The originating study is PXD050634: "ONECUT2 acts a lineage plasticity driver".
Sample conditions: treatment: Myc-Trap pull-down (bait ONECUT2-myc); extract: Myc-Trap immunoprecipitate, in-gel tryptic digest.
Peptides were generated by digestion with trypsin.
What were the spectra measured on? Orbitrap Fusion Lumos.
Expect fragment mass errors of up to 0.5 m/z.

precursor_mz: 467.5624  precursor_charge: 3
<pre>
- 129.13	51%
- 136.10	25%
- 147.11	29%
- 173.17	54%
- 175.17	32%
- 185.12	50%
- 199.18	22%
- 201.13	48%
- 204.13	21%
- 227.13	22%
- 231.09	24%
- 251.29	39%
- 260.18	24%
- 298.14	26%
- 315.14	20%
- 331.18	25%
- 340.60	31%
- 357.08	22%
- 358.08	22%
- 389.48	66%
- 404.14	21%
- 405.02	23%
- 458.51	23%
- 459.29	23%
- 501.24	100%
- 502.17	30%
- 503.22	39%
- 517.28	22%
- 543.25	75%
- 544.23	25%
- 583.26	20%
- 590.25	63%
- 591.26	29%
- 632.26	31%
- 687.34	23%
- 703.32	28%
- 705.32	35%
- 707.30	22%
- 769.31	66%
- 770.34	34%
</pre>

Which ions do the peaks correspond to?
147.11: y1
204.13: y2
404.14: y4
501.24: y5
251.29: y5(2+)
632.26: y6
315.14: b3
543.25: b5
769.31: b7
129.13: y1-H2O
298.14: b3-NH3
590.25: b11-H2O(2+)
502.17: y5 iso1
544.23: b5 iso1
770.34: b7 iso1

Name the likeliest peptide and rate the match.
KADLDPEMPAEGK (near certain, 99%)

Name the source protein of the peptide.
Protein FAM83D (FAM83D, Q9H4H8), residues 343 to 355.

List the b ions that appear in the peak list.
b3, b5 and b7.